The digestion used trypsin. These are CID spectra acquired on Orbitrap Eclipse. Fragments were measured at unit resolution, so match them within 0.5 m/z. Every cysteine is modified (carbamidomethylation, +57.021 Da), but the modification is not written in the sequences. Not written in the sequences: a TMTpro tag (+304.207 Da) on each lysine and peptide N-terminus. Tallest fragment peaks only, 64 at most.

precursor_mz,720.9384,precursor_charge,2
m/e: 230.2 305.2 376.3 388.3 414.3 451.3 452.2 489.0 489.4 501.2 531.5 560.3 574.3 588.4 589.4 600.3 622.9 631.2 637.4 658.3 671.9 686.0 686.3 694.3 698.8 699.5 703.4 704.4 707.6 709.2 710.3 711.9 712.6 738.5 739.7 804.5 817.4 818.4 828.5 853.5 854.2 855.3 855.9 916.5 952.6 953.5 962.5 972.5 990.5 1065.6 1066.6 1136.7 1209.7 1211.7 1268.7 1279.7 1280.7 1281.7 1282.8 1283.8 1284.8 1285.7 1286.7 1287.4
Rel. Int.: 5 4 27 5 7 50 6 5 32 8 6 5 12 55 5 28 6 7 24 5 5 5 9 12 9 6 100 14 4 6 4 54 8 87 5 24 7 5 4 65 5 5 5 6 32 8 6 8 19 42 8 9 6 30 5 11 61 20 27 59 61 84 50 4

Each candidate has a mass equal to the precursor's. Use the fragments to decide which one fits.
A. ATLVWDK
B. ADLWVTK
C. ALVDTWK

Final answer: C, ALVDTWK. The b and y ions that match come to 4 for A, 4 for B and 12 for C.

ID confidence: very strong, 99%
Fragment annotation: 376.3 -> b(1), 451.3 -> y(1), 452.2 -> y(1) M+1, 489.4 -> b(2), 560.3 -> a(3), 588.4 -> b(3), 589.4 -> b(3) M+1, 637.4 -> y(2), 703.4 -> b(4), 704.4 -> b(4) M+1, 711.9 -> p-18^2, 738.5 -> y(3), 804.5 -> b(5), 853.5 -> y(4), 952.6 -> y(5), 953.5 -> y(5) M+1, 962.5 -> a(6), 972.5 -> b(6)-18, 990.5 -> b(6), 1065.6 -> y(6), 1066.6 -> y(6) M+1